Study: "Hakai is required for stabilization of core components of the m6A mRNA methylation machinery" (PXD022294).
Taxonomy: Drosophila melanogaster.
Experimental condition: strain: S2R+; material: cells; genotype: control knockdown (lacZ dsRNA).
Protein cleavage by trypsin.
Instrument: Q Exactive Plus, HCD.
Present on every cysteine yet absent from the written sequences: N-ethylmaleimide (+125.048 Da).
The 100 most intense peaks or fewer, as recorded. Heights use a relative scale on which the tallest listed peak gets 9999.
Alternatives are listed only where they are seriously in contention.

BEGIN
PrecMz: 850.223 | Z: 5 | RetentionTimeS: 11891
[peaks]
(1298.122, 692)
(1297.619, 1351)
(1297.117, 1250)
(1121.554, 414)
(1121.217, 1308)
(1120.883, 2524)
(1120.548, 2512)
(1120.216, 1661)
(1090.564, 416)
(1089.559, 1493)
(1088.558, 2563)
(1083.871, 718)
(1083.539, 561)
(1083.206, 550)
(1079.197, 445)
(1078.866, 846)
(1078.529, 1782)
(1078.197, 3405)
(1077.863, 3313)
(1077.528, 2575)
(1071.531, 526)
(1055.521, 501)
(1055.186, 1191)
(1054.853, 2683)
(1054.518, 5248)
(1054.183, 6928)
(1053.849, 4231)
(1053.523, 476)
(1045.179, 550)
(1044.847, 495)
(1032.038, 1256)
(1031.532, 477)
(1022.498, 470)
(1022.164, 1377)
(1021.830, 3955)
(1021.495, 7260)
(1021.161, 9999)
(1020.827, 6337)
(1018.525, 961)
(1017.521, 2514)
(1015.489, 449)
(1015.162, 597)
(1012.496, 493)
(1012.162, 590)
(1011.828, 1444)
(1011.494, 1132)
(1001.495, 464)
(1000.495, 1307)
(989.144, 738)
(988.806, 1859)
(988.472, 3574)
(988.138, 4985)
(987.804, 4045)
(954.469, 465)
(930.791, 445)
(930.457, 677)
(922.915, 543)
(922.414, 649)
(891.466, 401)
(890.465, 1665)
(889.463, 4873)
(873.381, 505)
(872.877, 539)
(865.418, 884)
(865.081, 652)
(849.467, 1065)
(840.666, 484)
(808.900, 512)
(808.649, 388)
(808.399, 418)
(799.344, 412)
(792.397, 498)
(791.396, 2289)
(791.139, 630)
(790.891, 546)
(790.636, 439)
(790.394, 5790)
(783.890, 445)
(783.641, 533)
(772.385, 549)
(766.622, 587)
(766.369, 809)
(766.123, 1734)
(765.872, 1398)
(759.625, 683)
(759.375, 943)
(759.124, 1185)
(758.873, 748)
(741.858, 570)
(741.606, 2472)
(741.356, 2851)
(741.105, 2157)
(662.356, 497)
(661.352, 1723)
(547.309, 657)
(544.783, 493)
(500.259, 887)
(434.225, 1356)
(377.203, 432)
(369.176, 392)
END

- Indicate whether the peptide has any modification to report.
  No reportable modification.

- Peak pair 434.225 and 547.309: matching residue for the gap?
  Observed 113.084, residue mass 113.084, matched to leucine or isoleucine (L/I).

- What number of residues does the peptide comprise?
  The peptide has 38 residues.

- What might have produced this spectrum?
  SSNEVEDHRSEQQAFVKEELLHPVGDVVAQVENLGTEK [very strong]

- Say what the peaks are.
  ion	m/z
PVGD internal	369.176
y3+	377.203
y4+	434.225
y9-H2O++	500.259
y10++	544.783
y5+	547.309
y6+	661.352
y6+ isotope	662.356
y7-H2O+	772.385
y7+	790.394
b14++	799.344
b22+++	865.081
b22+++ isotope	865.418
b15++	872.877
b15++ isotope	873.381
y8+	889.463
y8+ isotope	890.465
y8+ 2nd isotope	891.466
b16++	922.414
b16++ isotope	922.915
b24+++	930.457
b24+++ isotope	930.791
b26+++	987.804
b26+++ isotope	988.138
b26+++ 2nd isotope	988.472
b26+++ 3rd isotope	988.806
y9-NH3+	1000.495
y9-NH3+ isotope	1001.495
y9+	1017.521
y9+ isotope	1018.525
b27+++	1020.827
b27+++ isotope	1021.161
b27+++ 2nd isotope	1021.495
b27+++ 3rd isotope	1021.830
b28+++	1053.849
b28+++ isotope	1054.183
b28+++ 2nd isotope	1054.518
b28+++ 3rd isotope	1054.853
y10-NH3+	1071.531
b29+++	1077.528
b29+++ isotope	1077.863
b29+++ 2nd isotope	1078.197
b29+++ 3rd isotope	1078.529
y10+	1088.558
y10+ isotope	1089.559
y10+ 2nd isotope	1090.564
b30+++	1120.216
b30+++ isotope	1120.548
b30+++ 2nd isotope	1120.883
b30+++ 3rd isotope	1121.217
b22++	1297.117
b22++ isotope	1297.619
b22++ 2nd isotope	1298.122

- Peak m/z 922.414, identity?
  m/z: 922.414 | Ion: b16++ | Description: the first 16 residues (SSNEVEDHRSEQQAFV), charge 2+